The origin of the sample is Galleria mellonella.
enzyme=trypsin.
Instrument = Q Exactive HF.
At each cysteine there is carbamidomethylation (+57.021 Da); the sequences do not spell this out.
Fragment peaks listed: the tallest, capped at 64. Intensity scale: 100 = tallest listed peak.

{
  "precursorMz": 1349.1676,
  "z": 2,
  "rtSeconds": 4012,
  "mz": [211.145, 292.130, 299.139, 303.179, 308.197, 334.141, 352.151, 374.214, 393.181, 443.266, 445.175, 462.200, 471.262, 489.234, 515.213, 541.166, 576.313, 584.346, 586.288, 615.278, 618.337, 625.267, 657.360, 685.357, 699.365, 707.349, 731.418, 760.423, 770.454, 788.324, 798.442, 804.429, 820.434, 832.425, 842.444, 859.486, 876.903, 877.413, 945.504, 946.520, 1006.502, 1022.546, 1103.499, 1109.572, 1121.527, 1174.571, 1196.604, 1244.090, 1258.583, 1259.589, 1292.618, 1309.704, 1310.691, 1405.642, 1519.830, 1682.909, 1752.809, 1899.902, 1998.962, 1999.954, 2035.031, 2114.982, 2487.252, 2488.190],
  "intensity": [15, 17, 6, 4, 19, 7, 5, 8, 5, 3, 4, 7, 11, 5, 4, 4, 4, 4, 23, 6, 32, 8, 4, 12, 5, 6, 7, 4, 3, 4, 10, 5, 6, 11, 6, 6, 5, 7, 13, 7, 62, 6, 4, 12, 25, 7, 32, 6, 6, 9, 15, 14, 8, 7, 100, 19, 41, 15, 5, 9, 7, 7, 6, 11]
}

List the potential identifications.
IPPIYDVFPSYFHN[Deamidated]GEIMTTAQR
Estimated probability: 90%

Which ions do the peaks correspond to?
b2 211.145 | y2 303.179 | b3 308.197 | y3 374.214 | int(PPIY) 471.262 | int(PIYD) 489.234 | y5 576.313 | b5 584.346 | int(PPIYD) 586.288 | int(PPIYDV) 685.357 | b6 699.365 | y6 707.349 | b7 798.442 | y7 820.434 | y15 2+ 876.903 | b8 945.504 | y9 1006.502 | y10-H2O 1103.499 | y10 1121.527 | y21 2+ 1244.090 | y11 1258.583 | y11 13C 1259.589 | y22 2+ 1292.618 | y12 1405.642 | y15 1752.809 | y16 1899.902 | y17 1998.962 | y17 13C 1999.954

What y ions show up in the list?
y2, y3, y5, y6, y7, y9, y10, y11, y12, y15, y16, y17, y21 and y22.

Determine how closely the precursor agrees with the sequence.
+9.7 ppm, based on a calculated m/z of 1349.1545.

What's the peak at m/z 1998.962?
The annotation at m/z 1998.962 is y17, which stands for the last 17 residues (VFPSYFHNGEIMTTAQR), charge 1+.

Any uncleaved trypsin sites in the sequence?
No, none.